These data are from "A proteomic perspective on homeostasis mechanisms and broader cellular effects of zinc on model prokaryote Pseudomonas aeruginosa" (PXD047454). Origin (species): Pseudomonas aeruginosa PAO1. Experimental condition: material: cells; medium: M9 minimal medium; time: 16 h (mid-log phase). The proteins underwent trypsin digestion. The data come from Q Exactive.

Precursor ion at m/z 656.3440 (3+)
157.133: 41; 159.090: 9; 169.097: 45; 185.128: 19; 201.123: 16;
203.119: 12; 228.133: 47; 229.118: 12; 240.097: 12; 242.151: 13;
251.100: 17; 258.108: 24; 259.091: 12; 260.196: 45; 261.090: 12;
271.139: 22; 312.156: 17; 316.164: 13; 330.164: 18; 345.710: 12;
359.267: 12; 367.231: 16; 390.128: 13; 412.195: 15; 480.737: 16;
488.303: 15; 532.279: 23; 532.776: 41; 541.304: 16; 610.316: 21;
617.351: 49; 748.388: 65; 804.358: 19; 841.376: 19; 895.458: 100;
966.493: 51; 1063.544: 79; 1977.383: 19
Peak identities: 260.196 = y2; 359.267 = y3; 488.303 = y4; 617.351 = y5; 748.388 = y6; 895.458 = y7; 966.493 = y8; 1063.544 = y9; 532.279 = y9 2+; 185.128 = b2; 610.316 = b6-H2O; 157.133 = a2; 169.097 = internal PA; 201.123 = internal SI; 228.133 = internal VQ; 229.118 = internal EV; 240.097 = internal QE-H2O; 258.108 = internal QE; 259.091 = internal EE; 261.090 = internal ME; 312.156 = internal ESI-H2O; 316.164 = internal PAF; 330.164 = internal ESI
Peptide matches:
- ALVQESIYPAFMEEVLK [high, 99%]
Modified residues: none
Chemical formula: C91H143N19O27S
Calculated mass: 1966.0122 Da
Error: -1.0 ppm
Matched intensity: 74%
Backbone bonds with an ion: 9 of 16
Measured neutral mass: 1966.010 Da